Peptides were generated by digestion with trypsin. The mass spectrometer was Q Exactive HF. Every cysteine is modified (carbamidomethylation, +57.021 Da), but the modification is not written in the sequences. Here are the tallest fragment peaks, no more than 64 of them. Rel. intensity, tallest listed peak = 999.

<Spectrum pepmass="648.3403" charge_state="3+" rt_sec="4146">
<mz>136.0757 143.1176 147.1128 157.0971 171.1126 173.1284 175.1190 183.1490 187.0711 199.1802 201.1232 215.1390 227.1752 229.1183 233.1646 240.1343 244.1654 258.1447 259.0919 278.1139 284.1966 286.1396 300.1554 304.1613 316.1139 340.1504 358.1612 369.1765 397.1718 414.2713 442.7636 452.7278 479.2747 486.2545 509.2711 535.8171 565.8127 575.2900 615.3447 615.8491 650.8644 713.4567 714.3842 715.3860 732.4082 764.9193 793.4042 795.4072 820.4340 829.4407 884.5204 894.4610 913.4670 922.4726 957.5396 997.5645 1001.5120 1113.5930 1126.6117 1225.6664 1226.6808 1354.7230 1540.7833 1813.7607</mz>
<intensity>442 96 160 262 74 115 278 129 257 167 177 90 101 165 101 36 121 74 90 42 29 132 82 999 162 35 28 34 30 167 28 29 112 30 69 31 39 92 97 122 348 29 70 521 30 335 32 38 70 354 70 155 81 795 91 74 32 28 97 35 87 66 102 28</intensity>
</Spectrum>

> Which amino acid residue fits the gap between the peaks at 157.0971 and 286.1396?
Gap: 129.0425 | Match: glutamate (E) | Residue mass: 129.0426

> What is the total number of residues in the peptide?
Residues: 17.

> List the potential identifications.
- VGEEVEAVILTLDRDER - high, 99%

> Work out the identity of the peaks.
int AV-CO (143.1176) | b2 (157.0971) | int AV (171.1126) | y1 (175.1190) | int GE (187.0711) | int IL-CO (199.1802) | int EV-CO (201.1232) | int LT (215.1390) | int IL (227.1752) | int EV (229.1183) | a3 (258.1447) | int EE (259.0919) | int AVI (284.1966) | b3 (286.1396) | int VEA (300.1554) | y2 (304.1613) | int GEE (316.1139) | int EEV-H2O (340.1504) | int EEV (358.1612) | b4-H2O (397.1718) | y7 2+ (452.7278) | y8 2+ (509.2711) | y9 2+ (565.8127) | y4 (575.2900) | y10 2+ (615.3447) | y10 2+ M+1 (615.8491) | y11 2+ (650.8644) | y12 2+ (715.3860) | y13 2+ (764.9193) | b15 2+ (820.4340) | y14 2+ (829.4407) | y16-H2O 2+ (913.4670) | y16 2+ (922.4726) | y9-NH3 (1113.5930)

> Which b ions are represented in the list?
b2, b3 and b15.

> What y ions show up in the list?
y1, y2, y4, y7, y8, y9, y10, y11, y12, y13, y14 and y16.

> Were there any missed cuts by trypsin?
Cleavage was missed after R14, for a total of 1.